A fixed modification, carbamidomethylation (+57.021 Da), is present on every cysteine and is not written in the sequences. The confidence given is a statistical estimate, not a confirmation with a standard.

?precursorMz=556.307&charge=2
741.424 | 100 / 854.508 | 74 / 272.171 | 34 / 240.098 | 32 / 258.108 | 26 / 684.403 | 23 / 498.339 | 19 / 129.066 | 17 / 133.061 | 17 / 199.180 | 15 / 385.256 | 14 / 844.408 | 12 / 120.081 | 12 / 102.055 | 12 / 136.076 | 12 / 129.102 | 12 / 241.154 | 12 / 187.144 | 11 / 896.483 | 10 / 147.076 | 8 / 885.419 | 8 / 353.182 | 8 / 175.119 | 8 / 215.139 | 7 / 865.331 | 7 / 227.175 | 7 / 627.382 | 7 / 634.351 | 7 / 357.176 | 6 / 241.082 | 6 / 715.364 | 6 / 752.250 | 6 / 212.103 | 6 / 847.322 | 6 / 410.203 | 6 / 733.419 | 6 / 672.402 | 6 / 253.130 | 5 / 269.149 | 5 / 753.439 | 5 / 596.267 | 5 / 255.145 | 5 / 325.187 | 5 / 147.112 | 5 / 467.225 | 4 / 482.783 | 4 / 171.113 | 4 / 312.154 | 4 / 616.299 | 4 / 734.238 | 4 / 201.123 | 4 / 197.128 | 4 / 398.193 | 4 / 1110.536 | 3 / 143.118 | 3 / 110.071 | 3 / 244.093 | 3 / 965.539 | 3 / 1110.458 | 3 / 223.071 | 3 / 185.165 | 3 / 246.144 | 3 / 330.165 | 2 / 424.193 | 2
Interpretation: EQLGGEIIPR, 0.99
Modifications: none
Molecular formula: C48H82N14O16
Share of listed intensity explained: 62%
Bonds covered: 8 of 9
Marked peaks: 102.06 (a1) | 143.12 (int. LG-28) | 171.11 (int. LG) | 175.12 (y1) | 199.18 (int. II-28) | 227.18 (int. II) | 240.10 (b2-18) | 241.08 (b2-17) | 244.09 (int. GGE) | 255.15 (y2-17) | 258.11 (b2) | 272.17 (y2) | 353.18 (b3-18) | 357.18 (int. LGGE) | 385.26 (y3) | 410.20 (b4-18) | 467.23 (b5-18) | 482.78 (y9-18^2+) | 498.34 (y4) | 596.27 (b6-18) | 627.38 (y5) | 684.40 (y6) | 741.42 (y7) | 854.51 (y8) | 965.54 (y9-17)

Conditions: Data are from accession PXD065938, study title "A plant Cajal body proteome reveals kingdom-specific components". The sample was obtained from Nicotiana benthamiana. Recorded for this sample: material: leaf nuclear fractions and isolated Cajal bodies; extract: fluorescence-activated sorted nuclei and particles, crosslink reversed; method: label-free, Orbitrap Exploris 480, top20 HCD; pooled peak list. The sample was digested using trypsin. Fragments with a clear isotope pattern were recalculated as singly charged ions.